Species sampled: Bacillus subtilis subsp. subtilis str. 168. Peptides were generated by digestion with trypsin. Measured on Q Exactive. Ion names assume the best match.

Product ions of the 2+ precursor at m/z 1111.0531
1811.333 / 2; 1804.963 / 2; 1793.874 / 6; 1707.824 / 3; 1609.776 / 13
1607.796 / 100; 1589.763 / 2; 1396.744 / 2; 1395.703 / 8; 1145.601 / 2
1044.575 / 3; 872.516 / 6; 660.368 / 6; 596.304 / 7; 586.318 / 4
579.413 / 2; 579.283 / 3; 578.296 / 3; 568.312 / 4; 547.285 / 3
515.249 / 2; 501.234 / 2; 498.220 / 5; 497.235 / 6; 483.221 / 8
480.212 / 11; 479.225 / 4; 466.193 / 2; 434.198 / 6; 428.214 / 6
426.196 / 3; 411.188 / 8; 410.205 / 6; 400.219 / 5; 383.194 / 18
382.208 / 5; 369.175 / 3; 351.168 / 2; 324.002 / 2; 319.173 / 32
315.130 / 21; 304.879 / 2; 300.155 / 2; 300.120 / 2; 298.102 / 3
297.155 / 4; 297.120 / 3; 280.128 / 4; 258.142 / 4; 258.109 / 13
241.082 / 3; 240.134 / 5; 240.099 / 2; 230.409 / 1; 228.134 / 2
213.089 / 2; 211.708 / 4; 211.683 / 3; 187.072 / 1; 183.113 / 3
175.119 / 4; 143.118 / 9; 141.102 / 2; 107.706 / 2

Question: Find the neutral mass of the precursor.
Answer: That works out to 2220.092 Da: (m/z − 1.00728) × 2.

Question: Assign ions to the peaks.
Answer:
* 1607.796 = y_15
* 319.173 = y_3
* 315.130 = b_3
* 258.109 = b_2
* 411.188 = b_4-NH3
* 1395.703 = y_13
* 596.304 = b_6-H2O
* 497.235 = b_5-H2O
* 872.516 = y_8
* 660.368 = y_6
* 1793.874 = y_17
* 434.198 = y_4
* 428.214 = b_4
* 410.205 = b_4-H2O
* 498.220 = b_5-NH3
* 400.219 = a_4
* 175.119 = y_1
* 1044.575 = y_10
* 298.102 = b_3-NH3
* 241.082 = b_2-NH3
* 297.120 = b_3-H2O
* 547.285 = y_5
* 1589.763 = y_15-H2O
* 240.099 = b_2-H2O
* 213.089 = PD internal
* 300.155 = EGI internal
* 515.249 = b_5
* 1145.601 = y_11
* 300.120 = PDS internal
* 187.072 = EG internal

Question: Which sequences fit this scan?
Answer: QEGISVPDSYTGDVILLDGSR
Conf.: 99%

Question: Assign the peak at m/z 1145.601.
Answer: m/z: 1145.601 | Ion: y_11 | Description: the last 11 residues (TGDVILLDGSR), charge 1+

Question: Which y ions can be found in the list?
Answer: y1, y3, y4, y5, y6, y8, y10, y11, y13, y15 and y17.

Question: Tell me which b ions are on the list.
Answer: b2, b3, b4 and b5.

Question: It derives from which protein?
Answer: Surfactin synthase subunit 1 (srfAA, P27206), residues 2649 to 2669; number of other genes with the same peptide: 1.